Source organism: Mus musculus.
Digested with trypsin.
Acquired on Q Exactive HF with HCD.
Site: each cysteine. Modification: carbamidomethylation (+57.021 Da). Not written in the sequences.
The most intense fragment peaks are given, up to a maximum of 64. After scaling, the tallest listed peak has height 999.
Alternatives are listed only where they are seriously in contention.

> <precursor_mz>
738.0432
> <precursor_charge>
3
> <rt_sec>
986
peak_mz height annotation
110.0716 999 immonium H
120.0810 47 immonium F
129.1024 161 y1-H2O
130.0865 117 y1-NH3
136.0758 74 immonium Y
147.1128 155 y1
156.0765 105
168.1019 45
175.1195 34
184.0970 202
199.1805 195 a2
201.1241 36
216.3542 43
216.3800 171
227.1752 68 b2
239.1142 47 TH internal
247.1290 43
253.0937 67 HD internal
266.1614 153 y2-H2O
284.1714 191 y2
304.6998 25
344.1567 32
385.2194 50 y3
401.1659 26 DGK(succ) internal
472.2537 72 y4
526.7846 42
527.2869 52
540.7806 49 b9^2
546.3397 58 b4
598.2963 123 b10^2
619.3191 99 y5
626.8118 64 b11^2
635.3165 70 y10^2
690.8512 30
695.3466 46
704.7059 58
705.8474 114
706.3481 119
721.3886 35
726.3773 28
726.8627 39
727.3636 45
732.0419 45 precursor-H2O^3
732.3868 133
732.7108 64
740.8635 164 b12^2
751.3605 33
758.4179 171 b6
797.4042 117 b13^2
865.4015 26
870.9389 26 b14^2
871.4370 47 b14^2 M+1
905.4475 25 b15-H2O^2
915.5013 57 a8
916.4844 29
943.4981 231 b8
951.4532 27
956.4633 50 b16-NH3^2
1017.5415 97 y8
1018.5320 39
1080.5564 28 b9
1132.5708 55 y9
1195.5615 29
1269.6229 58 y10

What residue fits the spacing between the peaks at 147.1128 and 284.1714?
Observed 137.0586, residue mass 137.0589, matched to histidine (H).

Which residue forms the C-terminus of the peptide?
The residue is lysine (K).

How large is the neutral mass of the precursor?
2211.108 Da. Working: subtract the proton mass 1.00728 from the m/z, then multiply by 3.

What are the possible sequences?
ILYRPDGQHDGK(succ)LFSTHK
Confidence in the match: 0.99
Alternatives: none

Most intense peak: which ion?
The peak at m/z 110.0716 is assigned to immonium H, which represents the immonium ion of histidine.